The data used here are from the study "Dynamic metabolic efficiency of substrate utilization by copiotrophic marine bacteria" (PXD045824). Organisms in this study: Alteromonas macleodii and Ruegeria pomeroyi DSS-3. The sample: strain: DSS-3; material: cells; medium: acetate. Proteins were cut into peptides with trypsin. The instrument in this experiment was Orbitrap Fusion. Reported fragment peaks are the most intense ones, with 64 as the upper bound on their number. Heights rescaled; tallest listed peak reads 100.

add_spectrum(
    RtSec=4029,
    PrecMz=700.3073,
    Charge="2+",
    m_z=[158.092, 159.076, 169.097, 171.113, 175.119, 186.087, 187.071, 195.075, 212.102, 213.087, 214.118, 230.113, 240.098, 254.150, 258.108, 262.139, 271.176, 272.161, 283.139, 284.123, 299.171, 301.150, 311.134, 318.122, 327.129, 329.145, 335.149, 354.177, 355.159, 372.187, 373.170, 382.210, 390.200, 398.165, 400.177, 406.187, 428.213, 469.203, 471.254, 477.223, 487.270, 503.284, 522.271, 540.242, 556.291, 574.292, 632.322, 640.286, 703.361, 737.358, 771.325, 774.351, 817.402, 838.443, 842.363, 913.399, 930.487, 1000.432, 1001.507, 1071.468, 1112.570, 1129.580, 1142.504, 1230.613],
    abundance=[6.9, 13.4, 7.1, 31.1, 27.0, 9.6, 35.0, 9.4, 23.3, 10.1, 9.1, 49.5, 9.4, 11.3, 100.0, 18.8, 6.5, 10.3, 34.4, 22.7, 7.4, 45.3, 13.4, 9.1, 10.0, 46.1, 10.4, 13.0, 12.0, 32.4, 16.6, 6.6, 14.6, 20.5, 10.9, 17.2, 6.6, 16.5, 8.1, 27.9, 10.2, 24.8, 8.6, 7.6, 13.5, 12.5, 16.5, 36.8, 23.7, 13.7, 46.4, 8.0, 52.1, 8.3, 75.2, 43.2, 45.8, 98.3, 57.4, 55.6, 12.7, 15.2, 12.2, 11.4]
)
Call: ADAAASAAMYAAC[Carbamidomethyl]R
Estimated confidence: 0.99
Could also be: none found
Modifications: carbamidomethylation on C13
Chemical formula: C56H90N18O20S2
Monoisotopic mass: 1398.6020 Da
Error: -1.4 ppm
Matched intensity: 57%
Protein match: Oxidoreductase, aldo/keto reductase family (SPO0643, Q5LVQ7)
Protein positions: 27-40
Observed mass: 1398.600 Da
Order not shown by the fragments: A1-D2
Peak identities:
mz,ion
175.119,y1
335.149,y2
406.187,y3
477.223,y4
640.286,y5
771.325,y6
842.363,y7
913.399,y8
1000.432,y9
1071.468,y10
1142.504,y11
187.071,b2
258.108,b3
329.145,b4
400.177,b5
158.092,y1-NH3
318.122,y2-NH3
240.098,b3-H2O
311.134,b4-H2O
469.203,b6-H2O
540.242,b7-H2O
159.076,a2
230.113,a3
301.150,a4
372.187,a5
214.118,internal-AAA